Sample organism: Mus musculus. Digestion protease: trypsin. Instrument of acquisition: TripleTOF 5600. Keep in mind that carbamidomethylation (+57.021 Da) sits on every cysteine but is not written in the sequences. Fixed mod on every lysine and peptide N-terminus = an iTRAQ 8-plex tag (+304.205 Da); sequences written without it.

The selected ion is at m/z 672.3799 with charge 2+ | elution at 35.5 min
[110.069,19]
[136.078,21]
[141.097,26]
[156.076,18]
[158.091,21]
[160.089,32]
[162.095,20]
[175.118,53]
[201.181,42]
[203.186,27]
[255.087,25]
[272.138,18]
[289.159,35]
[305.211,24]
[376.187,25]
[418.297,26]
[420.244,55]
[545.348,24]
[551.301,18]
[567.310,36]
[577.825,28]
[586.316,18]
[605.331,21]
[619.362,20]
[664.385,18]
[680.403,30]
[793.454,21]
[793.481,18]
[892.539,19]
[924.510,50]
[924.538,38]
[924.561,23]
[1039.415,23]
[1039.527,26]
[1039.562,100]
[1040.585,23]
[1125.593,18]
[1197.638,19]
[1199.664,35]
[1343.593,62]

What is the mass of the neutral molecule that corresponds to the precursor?
1342.745 Da, i.e. (m/z − 1.00728) × 2.

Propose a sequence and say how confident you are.
1. DFLLVYNR 0.99

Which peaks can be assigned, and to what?
y(1) = 175.118, y(2) = 289.159, y(4) = 551.301, y(5) = 664.385, y(7) = 924.538, b(1) = 420.244, b(2) = 567.310, b(3) = 680.403, b(4) = 793.481, b(5) = 892.539, y(1)-NH3 = 158.091, y(2)-NH3 = 272.138, imm. Y = 136.078

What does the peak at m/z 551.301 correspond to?
It is y(4) at m/z 551.301: the last 4 residues (VYNR), charge 1+.

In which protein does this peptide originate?
Mitochondrial import inner membrane translocase subunit Tim10 B (Timm10b, Q9WV96), residues 13 to 20; the same sequence is also encoded elsewhere (other genes: 1).

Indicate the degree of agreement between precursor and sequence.
The deviation from the calculated m/z of 672.3849 is -7.4 ppm.